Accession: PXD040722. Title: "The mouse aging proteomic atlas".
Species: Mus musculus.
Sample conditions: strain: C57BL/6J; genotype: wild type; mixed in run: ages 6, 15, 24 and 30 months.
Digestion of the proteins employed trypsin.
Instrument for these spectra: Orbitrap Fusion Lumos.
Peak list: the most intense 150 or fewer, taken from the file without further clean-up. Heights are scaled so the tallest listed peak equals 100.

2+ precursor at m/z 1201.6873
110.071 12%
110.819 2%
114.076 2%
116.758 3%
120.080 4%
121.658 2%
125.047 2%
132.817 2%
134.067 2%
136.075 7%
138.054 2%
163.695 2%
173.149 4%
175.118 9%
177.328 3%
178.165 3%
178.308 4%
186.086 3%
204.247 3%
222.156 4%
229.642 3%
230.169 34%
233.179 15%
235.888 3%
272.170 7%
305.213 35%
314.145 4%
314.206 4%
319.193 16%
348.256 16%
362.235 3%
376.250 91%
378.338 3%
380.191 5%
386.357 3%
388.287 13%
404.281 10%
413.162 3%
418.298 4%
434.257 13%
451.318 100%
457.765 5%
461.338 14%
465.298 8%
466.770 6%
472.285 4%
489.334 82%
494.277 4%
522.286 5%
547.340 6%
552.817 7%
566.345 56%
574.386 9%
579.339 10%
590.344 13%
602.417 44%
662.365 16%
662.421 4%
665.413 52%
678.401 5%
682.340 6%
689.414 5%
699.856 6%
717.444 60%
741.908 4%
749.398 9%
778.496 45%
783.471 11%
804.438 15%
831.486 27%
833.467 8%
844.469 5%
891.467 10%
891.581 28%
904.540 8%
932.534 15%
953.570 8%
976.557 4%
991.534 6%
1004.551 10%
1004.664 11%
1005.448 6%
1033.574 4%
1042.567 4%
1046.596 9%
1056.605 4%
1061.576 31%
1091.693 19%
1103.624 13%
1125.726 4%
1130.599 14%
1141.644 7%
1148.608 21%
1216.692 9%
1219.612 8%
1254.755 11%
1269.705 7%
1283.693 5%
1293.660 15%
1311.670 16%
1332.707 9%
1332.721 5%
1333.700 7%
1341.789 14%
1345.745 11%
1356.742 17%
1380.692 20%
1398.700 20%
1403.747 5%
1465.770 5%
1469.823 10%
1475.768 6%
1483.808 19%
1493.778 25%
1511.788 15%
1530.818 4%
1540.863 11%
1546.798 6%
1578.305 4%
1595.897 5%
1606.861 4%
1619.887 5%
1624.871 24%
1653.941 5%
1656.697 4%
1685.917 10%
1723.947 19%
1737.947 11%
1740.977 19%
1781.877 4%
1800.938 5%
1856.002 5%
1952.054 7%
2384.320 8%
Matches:
#1 (tmtpro)-AIIDNTESYSLLIVDK(tmtpro) (99%)
PTMs: a TMTpro tag on the N-terminus and a TMTpro tag on K16
Molecular formula: C96[13C]14H182N20[15N]4O34
Error: -0.0 ppm
Explained intensity: 59%
Cleavages seen: 15 of 15
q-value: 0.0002
Source protein: Titin (Ttn, A2ASS6)
Protein positions: 31280-31295
Neutral mass: 2401.360 Da
Stretches of unproven order: none
Fragment assignments: y1 451.32 | b1 376.25 | b2 489.33 | b4 717.44 | y2 566.35 | y3 665.41 | y4 778.50 | b3 602.42 | cleaved tag 305.21 | b7 1061.58 | y5 891.58 | b5 831.49 | b11-H2O 1493.78 | b12 1624.87 | b8 1148.61 | b10 1398.70 | b10-H2O 1380.69 | y7 1091.69 | a1 348.26 | b9 1311.67 | b9-H2O 1293.66 | b11 1511.79 | b6 932.53 | b8-H2O 1130.60 | y9 1341.79 | a2 461.34 | y8 1254.76 | b13 1737.95 | y6 1004.66 | y12 1685.92 | a6 904.54 | imm. Y 136.08 | b15 1952.05 | y13 1800.94 | b12-H2O 1606.86 | internal SLL 314.21 | a7 1033.57